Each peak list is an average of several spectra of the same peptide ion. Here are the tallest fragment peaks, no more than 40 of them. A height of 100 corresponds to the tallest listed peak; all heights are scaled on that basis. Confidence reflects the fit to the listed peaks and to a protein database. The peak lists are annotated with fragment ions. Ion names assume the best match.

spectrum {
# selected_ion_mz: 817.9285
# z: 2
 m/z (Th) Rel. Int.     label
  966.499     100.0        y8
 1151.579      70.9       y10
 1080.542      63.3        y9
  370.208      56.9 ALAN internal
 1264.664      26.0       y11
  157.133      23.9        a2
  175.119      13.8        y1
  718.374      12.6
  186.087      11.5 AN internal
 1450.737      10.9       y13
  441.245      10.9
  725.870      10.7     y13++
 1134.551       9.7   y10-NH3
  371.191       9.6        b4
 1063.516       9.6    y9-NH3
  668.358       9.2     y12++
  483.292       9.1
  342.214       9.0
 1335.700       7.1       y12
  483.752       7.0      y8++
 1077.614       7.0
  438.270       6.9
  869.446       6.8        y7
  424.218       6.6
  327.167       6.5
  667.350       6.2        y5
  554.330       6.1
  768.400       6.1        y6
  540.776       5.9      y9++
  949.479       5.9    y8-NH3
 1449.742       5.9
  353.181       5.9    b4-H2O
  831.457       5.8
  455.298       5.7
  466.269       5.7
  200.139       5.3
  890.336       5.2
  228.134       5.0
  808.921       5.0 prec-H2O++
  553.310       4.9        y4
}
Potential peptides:
* AIN[Deamidated]ALANPTTNSYKR | 99%
Modifications: deamidation on N3
Calculated monoisotopic mass: 1633.8424 Da
Share of listed intensity explained: 81%
Protein match: Glutamine synthetase (glnA, P0A9C5)

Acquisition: Source organism: Escherichia coli. Frag. method: HCD.